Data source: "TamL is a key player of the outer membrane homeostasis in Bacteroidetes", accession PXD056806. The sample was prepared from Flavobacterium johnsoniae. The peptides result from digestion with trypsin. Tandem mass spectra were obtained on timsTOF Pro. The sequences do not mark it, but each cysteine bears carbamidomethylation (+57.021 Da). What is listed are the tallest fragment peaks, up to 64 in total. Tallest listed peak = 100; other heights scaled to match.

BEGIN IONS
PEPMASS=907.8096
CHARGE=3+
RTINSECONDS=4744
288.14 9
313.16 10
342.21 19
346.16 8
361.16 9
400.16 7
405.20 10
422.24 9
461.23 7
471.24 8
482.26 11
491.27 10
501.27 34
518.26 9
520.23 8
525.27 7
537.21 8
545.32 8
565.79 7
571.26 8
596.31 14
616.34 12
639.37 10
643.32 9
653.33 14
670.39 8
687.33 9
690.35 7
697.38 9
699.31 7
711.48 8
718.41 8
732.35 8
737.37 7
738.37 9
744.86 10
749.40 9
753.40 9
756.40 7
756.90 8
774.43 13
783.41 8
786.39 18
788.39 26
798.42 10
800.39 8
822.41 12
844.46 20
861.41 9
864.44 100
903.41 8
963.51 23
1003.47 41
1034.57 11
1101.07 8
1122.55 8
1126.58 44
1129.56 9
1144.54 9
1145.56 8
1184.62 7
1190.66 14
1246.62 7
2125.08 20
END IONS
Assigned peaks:
y(8)	864.44
y(9)	963.51
y(9)++	482.26
y(10)	1126.58
b(6)	616.34
b(8)	844.46
y(21)-H2O++	1101.07
Sequences that fit:
#1 NIAGFLVEPIQGEAGVYVPSEGYLAK | uncertain
Precursor neutral mass: 2720.407 Da